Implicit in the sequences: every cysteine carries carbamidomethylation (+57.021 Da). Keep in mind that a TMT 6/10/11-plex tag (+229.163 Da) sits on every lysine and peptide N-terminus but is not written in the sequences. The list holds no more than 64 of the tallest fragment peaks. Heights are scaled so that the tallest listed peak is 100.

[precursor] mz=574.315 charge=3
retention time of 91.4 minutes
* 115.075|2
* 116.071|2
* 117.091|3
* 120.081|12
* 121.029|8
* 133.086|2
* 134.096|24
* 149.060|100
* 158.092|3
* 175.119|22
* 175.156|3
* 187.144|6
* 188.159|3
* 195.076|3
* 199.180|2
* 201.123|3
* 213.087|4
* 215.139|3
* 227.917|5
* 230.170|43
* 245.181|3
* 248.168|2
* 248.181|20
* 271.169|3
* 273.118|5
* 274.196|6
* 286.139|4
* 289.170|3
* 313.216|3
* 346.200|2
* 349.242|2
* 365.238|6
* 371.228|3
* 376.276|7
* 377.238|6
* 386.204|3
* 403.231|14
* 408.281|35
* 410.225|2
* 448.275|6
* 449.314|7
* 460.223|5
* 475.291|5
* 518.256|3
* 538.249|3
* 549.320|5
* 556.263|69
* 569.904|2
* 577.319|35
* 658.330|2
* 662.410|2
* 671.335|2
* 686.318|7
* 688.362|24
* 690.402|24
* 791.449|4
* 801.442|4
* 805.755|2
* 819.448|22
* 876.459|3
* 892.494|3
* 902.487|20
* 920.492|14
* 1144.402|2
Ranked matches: {"FAELETILGDIDR": 0.99}
PTMs: only the fixed ones; Elemental formula: C74[13C]4H126N17[15N]O25; Calculated mass: 1719.9246 Da; Matched intensity: 43%; Backbone bonds with an ion: 10 of 12; Order not fixed by the main ion series: L8-G9, I11-D12
Labelled peaks: {"120.081": "F immonium", "158.092": "y1-NH3", "175.119": "y1", "230.170": "whole tag", "273.118": "y2-NH3", "286.139": "LGD internal", "349.242": "a1", "377.238": "b1", "386.204": "y3-NH3", "403.231": "y3", "448.275": "b2", "518.256": "y4", "549.320": "a3", "577.319": "b3", "662.410": "a4", "671.335": "y6-NH3", "688.362": "y6", "690.402": "b4", "791.449": "a5", "801.442": "y7", "819.448": "b5", "892.494": "a6", "902.487": "y8", "920.492": "b6"}

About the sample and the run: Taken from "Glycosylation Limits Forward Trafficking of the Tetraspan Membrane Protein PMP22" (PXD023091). This sample is of Homo sapiens origin. The study asks how N-glycosylation and ER quality control factors limit plasma membrane trafficking of PMP22 and its Charcot-Marie-Tooth disease variants. Myc-tagged wild type, glycosylation-deficient N41Q and unstable L16P PMP22 were expressed in HEK293 cells and co-immunoprecipitated with anti-myc beads; interacting proteins were quantified by TMT 6-plex against mock (untagged) controls. HEK293 cells transfected with myc-PMP22 variants; anti-myc co-IP from CHAPS lysates, chloroform/methanol precipitation, trypsin digestion, TMT 6-plex labelling; MudPIT LC-MS/MS on Q Exactive HF or Exploris 480, DDA HCD. The protein sample was treated with trypsin for digestion. Fragmentation technique: HCD.